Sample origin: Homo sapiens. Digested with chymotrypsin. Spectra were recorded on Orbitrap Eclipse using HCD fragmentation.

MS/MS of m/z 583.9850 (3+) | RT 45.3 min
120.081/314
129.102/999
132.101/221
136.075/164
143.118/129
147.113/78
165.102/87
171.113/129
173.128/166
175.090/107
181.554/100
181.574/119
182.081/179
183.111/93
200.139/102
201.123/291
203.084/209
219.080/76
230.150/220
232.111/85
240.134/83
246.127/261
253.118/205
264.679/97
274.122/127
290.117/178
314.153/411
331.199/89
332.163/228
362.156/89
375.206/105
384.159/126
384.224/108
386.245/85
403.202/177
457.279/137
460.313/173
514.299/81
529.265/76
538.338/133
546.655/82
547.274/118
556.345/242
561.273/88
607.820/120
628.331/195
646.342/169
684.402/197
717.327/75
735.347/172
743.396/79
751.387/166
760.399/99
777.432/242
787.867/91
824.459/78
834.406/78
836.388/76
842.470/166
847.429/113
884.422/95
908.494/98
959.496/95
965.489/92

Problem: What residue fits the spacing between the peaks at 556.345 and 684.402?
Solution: The gap equals 128.057 and corresponds to glutamine (Q), which has a residue mass of 128.059.

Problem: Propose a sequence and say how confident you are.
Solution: VAKGTVQTGMDTTKTVL
Est. probability: 99%
Other possibilities: -

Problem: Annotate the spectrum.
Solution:
132.101 → y1 +L
460.313 → y4 +KTV
777.432 → y7 +DTT
965.489 → y9 +GM
171.113 → b2 +VA
457.279 → b5 +KGT
556.345 → b6 +V
684.402 → b7 +Q
842.470 → b9 +TG
760.399 → b15++
538.338 → b6-H2O
384.224 → b8-H2O++
824.459 → b9-H2O
751.387 → b15-H2O++
143.118 → a2
290.117 → internal TGM
331.199 → internal TTK

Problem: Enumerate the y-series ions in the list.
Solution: y1, y4, y7 and y9.

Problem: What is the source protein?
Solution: Perilipin-4 (PLIN4, Q96Q06), residues 611 to 627.

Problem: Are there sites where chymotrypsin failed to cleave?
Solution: It has none.

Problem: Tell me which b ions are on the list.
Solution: b2, b5, b6, b7, b9 and b15.